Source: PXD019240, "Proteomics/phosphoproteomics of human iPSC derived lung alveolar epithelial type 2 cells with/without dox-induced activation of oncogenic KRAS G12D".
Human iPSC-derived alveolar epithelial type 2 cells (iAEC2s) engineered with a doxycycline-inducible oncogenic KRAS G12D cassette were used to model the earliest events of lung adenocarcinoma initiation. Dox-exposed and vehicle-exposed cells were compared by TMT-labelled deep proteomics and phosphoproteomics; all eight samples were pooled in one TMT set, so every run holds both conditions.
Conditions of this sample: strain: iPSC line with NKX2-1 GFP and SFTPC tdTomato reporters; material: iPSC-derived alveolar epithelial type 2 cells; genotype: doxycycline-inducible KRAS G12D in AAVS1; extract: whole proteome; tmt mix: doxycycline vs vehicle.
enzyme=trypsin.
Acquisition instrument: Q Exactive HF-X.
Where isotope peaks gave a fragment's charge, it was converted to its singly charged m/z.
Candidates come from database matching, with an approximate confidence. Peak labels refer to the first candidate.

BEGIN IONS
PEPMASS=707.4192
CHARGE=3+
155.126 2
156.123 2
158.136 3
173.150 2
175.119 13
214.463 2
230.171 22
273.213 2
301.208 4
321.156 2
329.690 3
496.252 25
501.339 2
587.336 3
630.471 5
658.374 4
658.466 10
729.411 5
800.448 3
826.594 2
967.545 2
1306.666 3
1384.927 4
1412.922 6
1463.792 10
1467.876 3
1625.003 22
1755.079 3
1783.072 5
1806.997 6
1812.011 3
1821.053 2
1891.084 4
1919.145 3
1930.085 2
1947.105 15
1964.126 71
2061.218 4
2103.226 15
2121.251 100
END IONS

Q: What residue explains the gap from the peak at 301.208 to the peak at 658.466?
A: The separation is 357.258, consistent with lysine (K) with a TMT 6/10/11-plex tag at residue mass 357.258.

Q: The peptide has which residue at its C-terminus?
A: Residue: arginine (R).

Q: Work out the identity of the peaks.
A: 496.252 (y4); 1625.003 (b9); 230.171 (whole tag); 175.119 (y1); 658.466 (b2); 1412.922 (b7); 1783.072 (b11); 630.471 (a2); 1384.927 (a7); 301.208 (b1); 1755.079 (a11); 273.213 (a1); 321.156 (y2-NH3)

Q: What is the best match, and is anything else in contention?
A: {"(+229.16)-AK(+229.16)PVNSK(+229.16)PDSAYR": "very high, 99%"}

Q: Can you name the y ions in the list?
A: y1 and y4.

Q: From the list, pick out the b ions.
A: b1, b2, b7, b9 and b11.